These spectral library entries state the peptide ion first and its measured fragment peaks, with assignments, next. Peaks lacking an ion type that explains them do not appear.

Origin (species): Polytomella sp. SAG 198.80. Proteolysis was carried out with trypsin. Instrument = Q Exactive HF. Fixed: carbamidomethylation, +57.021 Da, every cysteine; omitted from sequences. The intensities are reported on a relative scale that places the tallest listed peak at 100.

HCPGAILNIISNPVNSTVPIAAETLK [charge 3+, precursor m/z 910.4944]
[298.096, 6][b2+] [311.171, 4][int(NPV)] [375.193, 3][b7++] [432.213, 5][b8++] [482.260, 4][int(PIAAE)]
[488.757, 10][b9++] [523.206, 5][b5+] [545.297, 4][b10++] [561.323, 7][y5+] [583.308, 5][int(PIAAET)]
[608.297, 3][a6+] [632.363, 11][y6+] [636.289, 23][b6+] [694.360, 4][b13++] [721.385, 4][a7+]
[749.376, 15][b7+] [824.484, 4][y8-H2O+] [835.420, 3][b16-H2O++] [842.498, 100][y8+] [863.417, 51][b8+]
[941.564, 17][y9+] [959.483, 3][b9-NH3+] [976.502, 50][b9+] [1089.584, 26][b10+] [1129.646, 19][y11+]
[1158.602, 9][b11-H2O+] [1176.613, 13][b11+] [1226.659, 12][y12-NH3+] [1243.687, 51][y12+] [1272.645, 18][b12-H2O+]
[1290.660, 49][b12+] [1342.756, 6][y13+] [1422.774, 6][y14-NH3+] [1439.811, 33][y14+]
Conf.: confident

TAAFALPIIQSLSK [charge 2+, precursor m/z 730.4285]
[120.081, 9][imm. F] [129.102, 5][y1-H2O+] [145.097, 2][a2+] [147.112, 3][y1+] [173.092, 5][b2+]
[173.128, 2][int(SL-CO)] [191.118, 2][int(AF-CO)] [201.123, 4][int(SL)] [211.144, 3][int(LP)] [219.113, 5][int(AF)]
[226.118, 2][b3-H2O+] [234.145, 3][y2+] [244.129, 7][b3+] [290.150, 5][int(AAF)] [324.228, 3][int(LPI)]
[434.260, 6][y4+] [444.223, 4][b5-H2O+] [557.300, 6][b6-H2O+] [675.406, 15][y6+] [885.535, 100][y8+]
[998.616, 26][y9+]
Conf.: confident

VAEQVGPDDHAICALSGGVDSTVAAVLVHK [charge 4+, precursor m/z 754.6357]
[129.102, 6][y1-H2O+] [171.113, 7][b2+] [242.150, 29][int(VAA)] [284.171, 16][y2+] [300.155, 7][b3+]
[329.145, 14][int(AEQ)] [345.159, 5][int(AIC)] [383.240, 7][y3+] [428.213, 23][b4+] [496.326, 15][y4+]
[527.277, 8][b5+] [595.387, 12][y5+] [666.430, 35][y6+] [723.318, 11][b14-H2O++] [732.331, 20][b14++]
[737.467, 100][y7+] [836.535, 63][y8+] [880.391, 21][b18-H2O++] [1024.597, 40][y10+] [1139.643, 64][y11+]
[1439.770, 57][y15+]
Conf.: confident

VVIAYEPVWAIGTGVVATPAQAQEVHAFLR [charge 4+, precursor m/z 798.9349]
[159.091, 1][imm. W] [171.149, 2][a2+] [199.144, 3][b2+] [297.156, 2][int(PAQ)] [312.228, 2][b3+]
[435.271, 1][y3+] [454.244, 5][int(PVWA)] [506.309, 3][y4+] [546.329, 1][b5+] [591.309, 2][y10-NH3++]
[599.819, 1][y10++] [635.336, 2][y11++] [643.367, 7][y5+] [675.363, 6][b6+] [683.864, 30][y12++]
[725.380, 2][y13-H2O++] [734.388, 12][y13++] [742.434, 6][y6+] [760.900, 3][y14-H2O++] [769.905, 6][y14++]
[810.426, 2][y15-H2O++] [819.442, 6][y15++] [871.483, 12][b8+] [967.507, 4][y19-H2O++] [976.515, 2][y19++]
[982.501, 3][y8-NH3+] [999.537, 14][y8+] [1024.550, 2][y20-NH3++] [1070.571, 24][y9+] [1128.600, 5][b10+]
[1181.596, 3][y10-NH3+] [1198.635, 12][y10+] [1269.670, 12][y11+] [1366.721, 100][y12+] [1467.769, 20][y13+]
[1538.808, 22][y14+]
Conf.: confident

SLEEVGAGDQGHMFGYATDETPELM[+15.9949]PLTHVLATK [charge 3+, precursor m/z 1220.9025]
[173.127, 4][a2+] [201.122, 4][b2+] [227.101, 2][int(PE)] [248.159, 2][y2+] [259.091, 3][int(EE)]
[312.154, 2][b3-H2O+] [319.195, 2][y3+] [330.163, 7][b3+] [340.185, 3][int(PEL)] [346.122, 2][int(TDE)]
[358.158, 2][int(EEV)] [432.278, 6][y4+] [449.248, 2][int(PLTH)] [459.206, 15][b4+] [487.217, 5][int(PELM[+15.9949])]
[490.294, 2][y9++] [530.279, 4][a5+] [531.346, 4][y5+] [540.264, 3][b5-H2O+] [548.313, 3][int(PLTHV)]
[558.273, 4][b5+] [563.816, 2][y10++] [615.288, 2][b6+] [661.396, 4][int(PLTHVL)] [668.412, 10][y6+]
[686.328, 5][b7+] [701.405, 6][y13-CH4SO++] [733.401, 24][y13++] [769.448, 11][y7+] [961.574, 5][y9-H2O+]
[979.585, 100][y9+] [1062.616, 19][y10-CH4SO+] [1126.614, 11][y10+] [1175.713, 5][y11-CH4SO+] [1239.710, 7][y11+]
[1401.799, 89][y13-CH4SO+] [1458.613, 22][b14+] [1465.787, 65][y13+] [1678.715, 23][b16+]
Conf.: confident